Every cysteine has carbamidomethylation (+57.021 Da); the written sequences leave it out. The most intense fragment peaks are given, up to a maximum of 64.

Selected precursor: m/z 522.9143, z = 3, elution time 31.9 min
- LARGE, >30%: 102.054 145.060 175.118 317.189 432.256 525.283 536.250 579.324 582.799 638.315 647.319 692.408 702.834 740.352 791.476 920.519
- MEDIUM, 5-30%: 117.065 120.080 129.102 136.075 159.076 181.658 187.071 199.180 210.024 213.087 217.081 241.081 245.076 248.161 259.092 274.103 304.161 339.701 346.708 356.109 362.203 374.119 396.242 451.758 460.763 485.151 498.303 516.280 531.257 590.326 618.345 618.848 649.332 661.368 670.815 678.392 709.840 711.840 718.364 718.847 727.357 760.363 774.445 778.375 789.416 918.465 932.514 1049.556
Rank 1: SGEEDEEVLFKER - 99%
Modifications: none
Bond coverage: 12 of 12
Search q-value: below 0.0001
Protein match: E3 SUMO-protein ligase RanBP2 (Ranbp2, Q9ERU9)
Taxon: Mus musculus
Measured neutral mass: 1565.721 Da
Stretches of unproven order: none
Marked peaks: y1+ 175.118, y2+ 304.161, y3+ 432.256, y4+ 579.324, y5+ 692.408, y5++ 346.708, y6+ 791.476, y6++ 396.242, y7+ 920.519, y7++ 460.763, y8+ 1049.556, y8++ 525.283, y9++ 582.799, y10++ 647.319, y11++ 711.840, y12++ 740.352, b2+ 145.060, b3+ 274.103, y6-NH3+ 774.445, y7-H2O++ 451.758, y8-H2O++ 516.280, y10-H2O++ 638.315, y11-H2O++ 702.834, a2+ 117.065, int(GE-CO) 159.076, int(GE) 187.071, int(ED-CO) 217.081, int(EE-H2O) 241.081, int(ED) 245.076, int(EE) 259.092, int(EED-H2O) 356.109, int(EED) 374.119, immonium E 102.054, immonium F 120.080

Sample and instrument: Organism of origin: Mus musculus. Conditions of this sample: material: keratinocytes; genotype: Cre-inducible TurboID-MAP3K1 transgenic. Digestion protease: trypsin. How were the spectra acquired? On Orbitrap Eclipse, using HCD.